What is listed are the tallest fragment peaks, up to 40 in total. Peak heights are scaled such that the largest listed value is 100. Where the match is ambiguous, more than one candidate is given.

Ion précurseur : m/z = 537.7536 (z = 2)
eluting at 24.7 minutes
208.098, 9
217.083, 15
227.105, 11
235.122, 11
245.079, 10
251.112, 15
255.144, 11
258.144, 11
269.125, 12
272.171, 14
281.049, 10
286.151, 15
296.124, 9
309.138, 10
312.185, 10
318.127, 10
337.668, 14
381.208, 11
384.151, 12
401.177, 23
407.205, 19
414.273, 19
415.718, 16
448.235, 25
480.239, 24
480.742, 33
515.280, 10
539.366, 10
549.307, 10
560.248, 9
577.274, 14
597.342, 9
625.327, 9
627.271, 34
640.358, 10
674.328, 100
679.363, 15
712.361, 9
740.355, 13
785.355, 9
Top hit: DERPELC(+57.02)R (0.99)
PTMs: carbamidomethylation on C7
Formula: C42H71N15O16S
Matched intensity: 55%
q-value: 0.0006
Neutral mass: 1073.493 Da
Specificity: one end was not made by the enzyme
Residues whose order the peaks leave open: C7-R8
Fragment ions: {"674.328": "y5", "627.271": "b5", "448.235": "y3", "480.239": "y7^2", "401.177": "b3", "407.205": "y6-NH3^2", "415.718": "y6^2", "217.083": "a2", "286.151": "int(ER)", "577.274": "y4", "337.668": "y5^2", "740.355": "b6", "384.151": "b3-NH3", "245.079": "b2", "560.248": "y4-NH3", "712.361": "a6"}

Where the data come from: Organism(s): Arabidopsis thaliana. Sample conditions: extract: IgG bead affinity purification, in-gel tryptic digest. The peptides come from proteins digested with trypsin. Instrument used: maXis.